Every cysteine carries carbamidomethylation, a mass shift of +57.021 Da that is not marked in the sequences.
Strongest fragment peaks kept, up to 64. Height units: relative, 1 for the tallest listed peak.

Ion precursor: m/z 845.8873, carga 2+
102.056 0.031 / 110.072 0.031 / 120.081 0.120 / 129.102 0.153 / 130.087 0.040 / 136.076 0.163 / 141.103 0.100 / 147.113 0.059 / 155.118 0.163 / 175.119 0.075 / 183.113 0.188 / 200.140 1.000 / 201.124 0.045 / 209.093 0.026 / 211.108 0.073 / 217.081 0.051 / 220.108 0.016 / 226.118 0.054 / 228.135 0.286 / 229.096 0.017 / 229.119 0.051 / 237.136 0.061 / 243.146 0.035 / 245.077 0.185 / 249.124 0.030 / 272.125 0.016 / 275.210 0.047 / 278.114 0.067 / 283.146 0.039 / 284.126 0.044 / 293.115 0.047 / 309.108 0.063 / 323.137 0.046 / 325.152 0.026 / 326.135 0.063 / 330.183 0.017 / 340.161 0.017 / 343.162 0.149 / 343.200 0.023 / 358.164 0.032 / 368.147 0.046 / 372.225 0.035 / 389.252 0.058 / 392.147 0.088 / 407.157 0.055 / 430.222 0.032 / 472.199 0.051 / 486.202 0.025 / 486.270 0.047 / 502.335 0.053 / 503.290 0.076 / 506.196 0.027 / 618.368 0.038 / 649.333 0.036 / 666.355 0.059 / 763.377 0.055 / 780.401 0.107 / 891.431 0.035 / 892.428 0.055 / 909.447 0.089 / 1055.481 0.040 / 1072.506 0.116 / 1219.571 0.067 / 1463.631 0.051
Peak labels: 102.056 = Imm-E | 120.081 = Imm-F | 129.102 = y1-H2O+ | 130.087 = y1-NH3+ | 136.076 = Imm-Y | 147.113 = y1+ | 200.140 = a2+ | 201.124 = int ID-CO | 211.108 = b2-NH3+ | 217.081 = int DE-CO | 228.135 = b2+ | 229.119 = int ID | 243.146 = int NK | 245.077 = int DE | 275.210 = y2+ | 278.114 = int NY | 293.115 = int YE | 325.152 = b3-H2O+ | 326.135 = b3-NH3+ | 343.162 = b3+ | 358.164 = int IDE | 372.225 = y3-NH3+ | 389.252 = y3+ | 392.147 = int DEF | 407.157 = int YEN | 472.199 = b4+ | 486.270 = y4-NH3+ | 503.290 = y4+ | 649.333 = y5-NH3+ | 666.355 = y5+ | 763.377 = y6-NH3+ | 780.401 = y6+ | 891.431 = y7-H2O+ | 892.428 = y7-NH3+ | 909.447 = y7+ | 1055.481 = y8-NH3+ | 1072.506 = y8+ | 1219.571 = y9+ | 1463.631 = y11+
Possible identities:
#1 NIDEFYENYNNKK: 99%
Error: -2.0 ppm | Share of listed intensity explained: 76% | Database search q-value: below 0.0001 | Species: Neurospora crassa | Neutral mass: 1689.760 Da

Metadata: Species: Neurospora crassa. Conditions of this sample: strain: FGSC 2489; genotype: wild type; medium: Vogel's salts, pre-grown on 2% sucrose; treatment: D-galacturonic acid + L-rhamnose; dose: 1 mM each; time: 2 minute. enzyme=trypsin. MS used: Q Exactive.